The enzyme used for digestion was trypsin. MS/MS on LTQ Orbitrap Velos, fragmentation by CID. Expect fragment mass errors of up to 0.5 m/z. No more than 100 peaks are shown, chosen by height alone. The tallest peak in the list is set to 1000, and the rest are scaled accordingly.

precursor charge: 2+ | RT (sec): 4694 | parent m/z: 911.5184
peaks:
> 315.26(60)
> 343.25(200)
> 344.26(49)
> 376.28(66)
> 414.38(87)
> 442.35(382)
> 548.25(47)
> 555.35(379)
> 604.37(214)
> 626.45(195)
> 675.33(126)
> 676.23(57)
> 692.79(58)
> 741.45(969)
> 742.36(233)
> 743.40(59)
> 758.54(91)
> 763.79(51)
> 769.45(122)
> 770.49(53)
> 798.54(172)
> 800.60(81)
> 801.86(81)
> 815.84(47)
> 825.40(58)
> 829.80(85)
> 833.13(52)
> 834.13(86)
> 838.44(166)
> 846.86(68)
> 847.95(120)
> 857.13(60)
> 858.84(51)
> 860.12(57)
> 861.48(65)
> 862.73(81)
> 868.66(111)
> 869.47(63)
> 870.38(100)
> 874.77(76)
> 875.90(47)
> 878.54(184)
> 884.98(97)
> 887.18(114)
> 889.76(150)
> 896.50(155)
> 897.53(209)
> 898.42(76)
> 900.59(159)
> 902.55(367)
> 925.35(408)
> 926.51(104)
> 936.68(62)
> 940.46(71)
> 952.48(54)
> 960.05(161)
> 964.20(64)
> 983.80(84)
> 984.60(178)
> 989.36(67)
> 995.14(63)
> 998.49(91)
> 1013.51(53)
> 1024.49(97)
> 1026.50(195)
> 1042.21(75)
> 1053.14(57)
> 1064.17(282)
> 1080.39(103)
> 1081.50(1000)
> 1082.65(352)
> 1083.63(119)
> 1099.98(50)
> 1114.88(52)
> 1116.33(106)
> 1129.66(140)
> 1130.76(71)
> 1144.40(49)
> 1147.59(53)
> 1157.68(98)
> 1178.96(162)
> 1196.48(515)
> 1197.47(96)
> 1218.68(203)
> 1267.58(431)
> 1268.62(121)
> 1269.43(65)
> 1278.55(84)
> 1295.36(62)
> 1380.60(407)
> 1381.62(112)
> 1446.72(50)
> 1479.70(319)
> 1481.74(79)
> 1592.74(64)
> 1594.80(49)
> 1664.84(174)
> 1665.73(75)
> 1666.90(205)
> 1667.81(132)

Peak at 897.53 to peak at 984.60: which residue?
Observed difference: 87.07. Matching residue: serine (S). Residue mass: 87.03.

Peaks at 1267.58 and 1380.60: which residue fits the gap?
Gap 113.02: leucine or isoleucine (L/I), residue mass 113.08.

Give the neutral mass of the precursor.
Applying (m/z − 1.00728) × 2 yields 1821.022 Da.

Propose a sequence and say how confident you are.
[TMT6plex]-LVLADGVSYAC[Nethylmaleimide]K[TMT6plex]
Confidence: 0.99

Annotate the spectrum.
315.26 (a1) | 343.25 (b1) | 376.28 (y1) | 414.38 (a2) | 442.35 (b2) | 555.35 (b3) | 604.37 (y2) | 626.45 (b4) | 675.33 (y3) | 676.23 (y3 13C) | 741.45 (b5) | 742.36 (b5 13C) | 798.54 (b6) | 838.44 (y4) | 897.53 (b7) | 898.42 (b7 13C) | 902.55 (prec-H2O++) | 925.35 (y5) | 926.51 (y5 13C) | 984.60 (b8) | 1024.49 (y6) | 1081.50 (y7) | 1082.65 (y7 13C) | 1129.66 (b9-H2O) | 1130.76 (b9-H2O 13C) | 1147.59 (b9) | 1196.48 (y8) | 1197.47 (y8 13C) | 1218.68 (b10) | 1267.58 (y9) | 1268.62 (y9 13C) | 1380.60 (y10) | 1381.62 (y10 13C) | 1446.72 (b11) | 1479.70 (y11)

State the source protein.
Probable aminopeptidase NPEPL1 (Npepl1, Q6NSR8), residues 347 to 358.

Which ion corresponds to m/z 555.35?
m/z 555.35, ion b3, the first 3 residues (LVL), charge 1+.

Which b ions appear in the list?
b1, b2, b3, b4, b5, b6, b7, b8, b9, b10 and b11.

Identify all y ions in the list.
y1, y2, y3, y4, y5, y6, y7, y8, y9, y10 and y11.